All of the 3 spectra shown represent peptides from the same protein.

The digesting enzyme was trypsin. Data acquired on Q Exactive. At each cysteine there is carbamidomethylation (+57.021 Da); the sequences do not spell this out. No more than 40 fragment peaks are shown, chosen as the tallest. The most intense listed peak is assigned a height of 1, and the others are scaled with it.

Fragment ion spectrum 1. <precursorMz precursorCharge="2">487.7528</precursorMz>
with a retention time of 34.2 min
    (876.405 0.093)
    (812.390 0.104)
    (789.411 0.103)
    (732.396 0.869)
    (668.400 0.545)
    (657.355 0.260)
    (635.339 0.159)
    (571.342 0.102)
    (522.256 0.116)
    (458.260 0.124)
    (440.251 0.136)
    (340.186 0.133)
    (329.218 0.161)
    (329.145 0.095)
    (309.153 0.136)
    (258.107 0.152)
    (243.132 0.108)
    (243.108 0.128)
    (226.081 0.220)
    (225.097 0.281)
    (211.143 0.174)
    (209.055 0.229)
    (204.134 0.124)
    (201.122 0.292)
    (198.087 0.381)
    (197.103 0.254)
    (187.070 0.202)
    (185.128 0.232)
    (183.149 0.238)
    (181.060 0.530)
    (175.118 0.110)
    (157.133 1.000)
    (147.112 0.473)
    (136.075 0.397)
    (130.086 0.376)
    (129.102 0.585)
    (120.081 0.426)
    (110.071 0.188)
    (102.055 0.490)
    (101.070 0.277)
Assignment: QNPLEM[Oxidation]VK [0.99]
Annotation: 101.070 is a1+, 102.055 is imm(E), 129.102 is y1-H2O+, 130.086 is y1-NH3+, 147.112 is y1+, 225.097 is b2-H2O+, 226.081 is b2-NH3+, 243.108 is b2+, 329.218 is y3-CH4SO+, 340.186 is internal-PLE, 458.260 is y4-CH4SO+, 522.256 is y4+, 571.342 is y5-CH4SO+, 635.339 is y5+, 668.400 is y6-CH4SO+, 732.396 is y6+

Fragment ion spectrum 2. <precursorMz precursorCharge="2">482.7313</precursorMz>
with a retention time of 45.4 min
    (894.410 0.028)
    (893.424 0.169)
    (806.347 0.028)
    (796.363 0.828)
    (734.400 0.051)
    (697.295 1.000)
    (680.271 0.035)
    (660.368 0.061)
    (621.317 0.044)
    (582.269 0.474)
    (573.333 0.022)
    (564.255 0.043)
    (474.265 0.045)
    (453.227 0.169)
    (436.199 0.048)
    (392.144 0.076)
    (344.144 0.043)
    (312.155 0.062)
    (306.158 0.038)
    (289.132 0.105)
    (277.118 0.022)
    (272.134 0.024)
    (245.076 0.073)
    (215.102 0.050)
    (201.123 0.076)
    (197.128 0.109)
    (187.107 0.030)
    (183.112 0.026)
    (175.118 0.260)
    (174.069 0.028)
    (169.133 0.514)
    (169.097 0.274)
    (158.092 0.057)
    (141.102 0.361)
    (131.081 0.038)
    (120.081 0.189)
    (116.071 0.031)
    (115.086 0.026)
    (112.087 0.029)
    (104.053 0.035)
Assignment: APVDEFMR [0.99]
Annotation: 104.053 is imm(M), 112.087 is imm(R-NH3), 120.081 is imm(F), 141.102 is a2+, 158.092 is y1-NH3+, 169.097 is b2+, 169.133 is internal-PV-CO, 175.118 is y1+, 187.107 is internal-VD-CO, 197.128 is internal-PV, 215.102 is internal-VD, 245.076 is internal-DE, 277.118 is internal-EF, 289.132 is y2-NH3+, 306.158 is y2+, 312.155 is internal-PVD, 344.144 is internal-VDE, 392.144 is internal-DEF, 436.199 is y3-NH3+, 453.227 is y3+, 564.255 is y4-H2O+, 582.269 is y4+, 680.271 is y5-NH3+, 697.295 is y5+, 796.363 is y6+, 893.424 is y7+

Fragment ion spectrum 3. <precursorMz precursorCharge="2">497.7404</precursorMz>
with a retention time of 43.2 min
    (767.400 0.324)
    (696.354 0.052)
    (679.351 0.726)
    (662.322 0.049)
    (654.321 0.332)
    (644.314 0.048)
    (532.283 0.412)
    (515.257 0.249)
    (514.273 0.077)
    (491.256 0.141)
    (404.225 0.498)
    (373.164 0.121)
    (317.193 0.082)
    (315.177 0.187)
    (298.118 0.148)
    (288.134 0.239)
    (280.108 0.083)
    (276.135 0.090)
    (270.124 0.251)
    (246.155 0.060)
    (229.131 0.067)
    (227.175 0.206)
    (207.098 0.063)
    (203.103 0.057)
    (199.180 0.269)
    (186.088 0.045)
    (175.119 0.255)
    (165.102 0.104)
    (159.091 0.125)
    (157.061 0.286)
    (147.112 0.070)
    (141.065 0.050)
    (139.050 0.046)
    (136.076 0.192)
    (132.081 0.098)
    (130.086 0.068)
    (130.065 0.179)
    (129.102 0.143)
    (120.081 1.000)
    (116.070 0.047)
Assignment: EWFQSAAR [0.99]
Annotation: 120.081 is imm(F), 159.091 is imm(W), 175.119 is y1+, 229.131 is y2-NH3+, 246.155 is y2+, 276.135 is internal-FQ, 288.134 is a2+, 298.118 is b2-H2O+, 317.193 is y3+, 404.225 is y4+, 514.273 is y5-H2O+, 515.257 is y5-NH3+, 532.283 is y5+, 662.322 is y6-NH3+, 679.351 is y6+

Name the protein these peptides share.
Methyl-accepting chemotaxis protein (HMPREF9195_00325, A0AA87NN47, Treponema medium).

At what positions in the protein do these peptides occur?
EWFQSAAR (164-171), QNPLEMVK (253-260), APVDEFMR (311-318).

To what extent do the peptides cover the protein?
covered=24; length=734 residues; coverage=3%